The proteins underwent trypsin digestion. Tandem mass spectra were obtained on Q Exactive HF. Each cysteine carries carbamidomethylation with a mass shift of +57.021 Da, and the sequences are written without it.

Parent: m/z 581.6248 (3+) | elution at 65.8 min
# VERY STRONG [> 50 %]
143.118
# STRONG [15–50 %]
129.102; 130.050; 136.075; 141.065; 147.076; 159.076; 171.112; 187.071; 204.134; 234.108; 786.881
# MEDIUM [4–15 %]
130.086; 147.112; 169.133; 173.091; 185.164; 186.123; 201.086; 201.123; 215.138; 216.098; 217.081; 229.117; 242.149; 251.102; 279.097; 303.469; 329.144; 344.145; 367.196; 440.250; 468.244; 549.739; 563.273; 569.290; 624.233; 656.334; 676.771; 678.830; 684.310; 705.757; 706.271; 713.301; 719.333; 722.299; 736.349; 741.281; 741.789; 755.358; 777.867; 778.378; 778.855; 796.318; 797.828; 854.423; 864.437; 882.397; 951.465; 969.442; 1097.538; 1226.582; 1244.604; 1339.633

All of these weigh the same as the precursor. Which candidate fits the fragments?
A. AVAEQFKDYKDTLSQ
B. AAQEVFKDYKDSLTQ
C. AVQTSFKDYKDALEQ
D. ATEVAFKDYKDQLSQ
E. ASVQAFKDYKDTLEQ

Candidate A: AVAEQFKDYKDTLSQ. For the b and y ions, the match counts are 10 for A, 6 for B, 3 for C, 3 for D and 3 for E.

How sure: almost certain
Fragment ions: 130.050 (y1-NH3), 136.075 (immonium Y), 143.118 (a2), 147.076 (y1), 171.112 (b2), 173.091 (int. AE-CO), 201.086 (int. AE), 201.123 (int. LS), 215.138 (int. TL), 216.098 (y2-H2O), 217.081 (y2-NH3), 234.108 (y2), 242.149 (b3), 251.102 (int. DY-CO), 279.097 (int. DY), 329.144 (int. AEQ), 563.273 (y5), 777.867 (y13-H2O^2), 778.378 (y13-NH3^2), 786.881 (y13^2), 854.423 (y7), 969.442 (y8), 1097.538 (y9), 1226.582 (y10-H2O), 1244.604 (y10)